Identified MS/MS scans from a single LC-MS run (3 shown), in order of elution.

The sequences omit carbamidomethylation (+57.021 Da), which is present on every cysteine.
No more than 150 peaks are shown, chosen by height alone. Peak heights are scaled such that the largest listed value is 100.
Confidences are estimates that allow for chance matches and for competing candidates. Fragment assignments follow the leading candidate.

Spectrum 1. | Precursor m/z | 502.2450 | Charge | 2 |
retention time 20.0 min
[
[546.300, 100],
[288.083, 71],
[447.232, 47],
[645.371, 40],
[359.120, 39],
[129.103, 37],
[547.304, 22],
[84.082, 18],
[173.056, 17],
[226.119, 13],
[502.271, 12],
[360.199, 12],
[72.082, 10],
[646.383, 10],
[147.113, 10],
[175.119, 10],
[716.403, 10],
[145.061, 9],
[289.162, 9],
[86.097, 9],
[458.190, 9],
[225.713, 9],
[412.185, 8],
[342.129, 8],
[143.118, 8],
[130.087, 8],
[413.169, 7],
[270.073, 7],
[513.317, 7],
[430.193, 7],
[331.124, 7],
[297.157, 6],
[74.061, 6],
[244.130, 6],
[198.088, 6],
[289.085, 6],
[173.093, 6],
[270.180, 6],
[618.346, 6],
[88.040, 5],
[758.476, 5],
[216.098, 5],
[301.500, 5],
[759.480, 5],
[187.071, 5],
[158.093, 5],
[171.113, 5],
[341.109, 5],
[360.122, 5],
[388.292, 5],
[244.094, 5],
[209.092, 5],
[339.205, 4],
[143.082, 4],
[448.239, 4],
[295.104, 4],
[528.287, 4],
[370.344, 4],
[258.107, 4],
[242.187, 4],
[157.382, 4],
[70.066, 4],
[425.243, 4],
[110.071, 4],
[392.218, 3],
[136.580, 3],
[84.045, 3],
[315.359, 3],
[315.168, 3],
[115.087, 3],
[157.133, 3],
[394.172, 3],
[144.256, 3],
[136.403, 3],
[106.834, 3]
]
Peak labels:
  175.119 y1
  289.162 y3
  360.199 y4
  447.232 y5
  546.300 y6
  645.371 y7
  716.403 y8
  173.056 b2
  288.083 b3
  359.120 b4
  458.190 b5
  158.093 y1-NH3
  528.287 y6-H2O
  270.073 b3-H2O
  341.109 b4-H2O
  88.040 a1
  145.061 a2
  331.124 a4
  430.193 a5
  143.118 AV-CO internal
  171.113 AV internal
  187.071 DA internal
  198.088 SAG-H2O internal
  216.098 SAG internal
  244.094 GDA internal
  270.180 AVV internal
  315.168 VSAG internal
  72.082 imm. V
  289.085 b3 isotope
  360.122 b4 isotope
  448.239 y5 isotope
  547.304 y6 isotope
Putative peptide: DGDAVVSAGGR
Estimated confidence: 99%
Molecular formula: C39H66N14O17 | Theoretical neutral mass: 1002.4730 Da | Precursor error: +2.4 ppm | Cleavages seen: 8 of 10 | Protein match: Phosphoribosylamine--glycine ligase (purD, A0ABY6IAW5)

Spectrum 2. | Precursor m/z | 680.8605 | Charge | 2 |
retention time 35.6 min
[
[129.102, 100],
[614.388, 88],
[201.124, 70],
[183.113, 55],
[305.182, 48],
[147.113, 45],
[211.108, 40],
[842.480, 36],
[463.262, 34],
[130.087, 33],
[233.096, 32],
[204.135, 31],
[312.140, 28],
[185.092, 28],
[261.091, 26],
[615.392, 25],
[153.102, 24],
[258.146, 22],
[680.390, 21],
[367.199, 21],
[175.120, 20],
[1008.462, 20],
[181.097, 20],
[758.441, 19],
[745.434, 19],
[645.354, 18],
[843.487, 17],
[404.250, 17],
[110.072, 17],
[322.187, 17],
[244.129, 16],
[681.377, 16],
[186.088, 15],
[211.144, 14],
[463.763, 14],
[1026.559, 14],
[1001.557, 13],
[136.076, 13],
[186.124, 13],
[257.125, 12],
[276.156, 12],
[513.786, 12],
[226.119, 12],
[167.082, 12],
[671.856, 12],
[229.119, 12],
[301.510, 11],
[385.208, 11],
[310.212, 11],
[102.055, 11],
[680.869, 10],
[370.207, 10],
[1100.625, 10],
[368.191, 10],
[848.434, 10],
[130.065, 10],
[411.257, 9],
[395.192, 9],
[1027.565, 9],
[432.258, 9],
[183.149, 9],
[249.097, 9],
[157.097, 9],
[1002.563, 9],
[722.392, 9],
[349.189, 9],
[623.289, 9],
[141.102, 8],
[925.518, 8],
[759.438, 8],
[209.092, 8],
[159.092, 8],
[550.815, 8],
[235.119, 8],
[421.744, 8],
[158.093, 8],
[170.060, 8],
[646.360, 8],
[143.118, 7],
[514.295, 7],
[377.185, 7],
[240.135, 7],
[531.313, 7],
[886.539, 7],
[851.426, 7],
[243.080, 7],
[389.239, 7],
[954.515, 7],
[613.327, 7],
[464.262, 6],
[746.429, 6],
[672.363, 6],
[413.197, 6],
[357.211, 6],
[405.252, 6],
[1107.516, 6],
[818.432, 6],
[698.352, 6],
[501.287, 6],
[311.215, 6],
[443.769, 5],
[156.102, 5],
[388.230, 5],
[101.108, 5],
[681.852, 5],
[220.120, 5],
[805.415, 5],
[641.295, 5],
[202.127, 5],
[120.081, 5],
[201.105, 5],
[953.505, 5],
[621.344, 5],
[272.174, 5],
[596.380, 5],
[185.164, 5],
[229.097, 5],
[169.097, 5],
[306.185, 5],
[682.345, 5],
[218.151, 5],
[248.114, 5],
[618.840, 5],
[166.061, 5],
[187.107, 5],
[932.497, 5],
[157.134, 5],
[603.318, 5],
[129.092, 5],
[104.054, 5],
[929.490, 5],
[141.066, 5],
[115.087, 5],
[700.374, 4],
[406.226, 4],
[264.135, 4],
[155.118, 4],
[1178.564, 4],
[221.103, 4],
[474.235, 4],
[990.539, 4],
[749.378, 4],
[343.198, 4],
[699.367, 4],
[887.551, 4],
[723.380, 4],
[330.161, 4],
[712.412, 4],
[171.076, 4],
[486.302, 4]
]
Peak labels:
  147.113 y1
  276.156 y2
  389.239 y3
  531.313 y5
  645.354 y6
  758.441 y7
  886.539 y8
  443.769 y8 2+
  1001.557 y9
  501.287 y9 2+
  1100.625 y10
  550.815 y10 2+
  261.091 b2
  129.102 y1-H2O
  130.087 y1-NH3
  258.146 y2-H2O
  514.295 y5-NH3
  243.080 b2-H2O
  698.352 b6-H2O
  102.055 a1
  233.096 a2
  671.856 p-H2O 2+
  257.125 NAA internal
  343.198 VDK internal
  357.211 DKI internal
  370.207 INAA internal
  385.208 AALE internal
  474.235 MVDK internal
  101.108 imm. K
  104.054 imm. M
  646.360 y6 isotope
  672.363 p-H2O 2+ isotope
  759.438 y7 isotope
  1002.563 y9 isotope
Putative peptide: EMVDKINAALEK
Estimated confidence: 99%
Molecular formula: C58H101N15O20S | Theoretical neutral mass: 1359.7068 Da | Precursor error: -0.3 ppm | Cleavages seen: 9 of 11 | Protein match: Glutamate ABC transporter substrate-binding protein (OGH68_27325, A0ABY6ICR7)

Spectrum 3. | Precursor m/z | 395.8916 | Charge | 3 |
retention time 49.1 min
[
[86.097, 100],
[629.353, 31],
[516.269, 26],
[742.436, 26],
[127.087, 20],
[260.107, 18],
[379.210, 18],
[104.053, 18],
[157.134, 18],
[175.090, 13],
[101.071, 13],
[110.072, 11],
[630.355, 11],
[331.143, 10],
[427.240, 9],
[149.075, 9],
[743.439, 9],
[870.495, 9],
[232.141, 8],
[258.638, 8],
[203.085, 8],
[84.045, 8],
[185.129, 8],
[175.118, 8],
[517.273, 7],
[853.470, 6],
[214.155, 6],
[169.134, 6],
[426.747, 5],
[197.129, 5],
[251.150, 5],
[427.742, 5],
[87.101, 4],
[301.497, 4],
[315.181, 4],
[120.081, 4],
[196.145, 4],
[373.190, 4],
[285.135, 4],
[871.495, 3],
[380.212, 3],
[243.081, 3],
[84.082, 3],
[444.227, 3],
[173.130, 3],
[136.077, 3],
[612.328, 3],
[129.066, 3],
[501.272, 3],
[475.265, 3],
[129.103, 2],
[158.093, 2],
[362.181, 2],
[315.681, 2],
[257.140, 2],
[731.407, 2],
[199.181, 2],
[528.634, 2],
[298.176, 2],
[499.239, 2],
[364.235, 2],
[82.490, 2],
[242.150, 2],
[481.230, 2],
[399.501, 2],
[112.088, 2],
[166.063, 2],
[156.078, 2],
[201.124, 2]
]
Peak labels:
  175.118 y1
  232.141 y2
  379.210 y3
  516.269 y4
  258.638 y4 2+
  629.353 y5
  315.181 y5 2+
  742.436 y6
  870.495 y7
  501.272 y8 2+
  185.129 b2
  444.227 b4
  158.093 y1-NH3
  362.181 y3-NH3
  499.239 y4-NH3
  612.328 y5-NH3
  853.470 y7-NH3
  427.240 y7-NH3 2+
  157.134 a2
  175.090 AM-CO internal
  203.085 AM internal
  214.155 QI-CO internal
  242.150 QI internal
  251.150 LH internal
  257.140 HF-CO internal
  260.107 MQ internal
  285.135 HF internal
  331.143 AMQ internal
  364.235 ILH internal
  373.190 MQI internal
  84.045 imm. Q-NH3
  86.097 imm. L/I
  101.071 imm. Q
  104.053 imm. M
  110.072 imm. H
  112.088 imm. R-NH3
  120.081 imm. F
  87.101 imm. L/I isotope
  315.681 y5 2+ isotope
  380.212 y3 isotope
  427.742 y7-NH3 2+ isotope
  517.273 y4 isotope
  630.355 y5 isotope
  743.439 y6 isotope
  871.495 y7 isotope
Putative peptide: IAMQILHFGR
Estimated confidence: 99%
Molecular formula: C54H88N16O12S | Theoretical neutral mass: 1184.6488 Da | Precursor error: +3.5 ppm | Cleavages seen: 8 of 9 | Protein match: NADPH-dependent 2,4-dienoyl-CoA reductase (OGH68_19155, A0ABY6I8Q9)

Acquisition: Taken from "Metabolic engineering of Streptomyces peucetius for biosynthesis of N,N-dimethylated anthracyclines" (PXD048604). Biological source: Streptomyces peucetius subsp. caesius. The proteins underwent trypsin digestion. The instrument in this experiment was Q Exactive HF; ions were fragmented by HCD.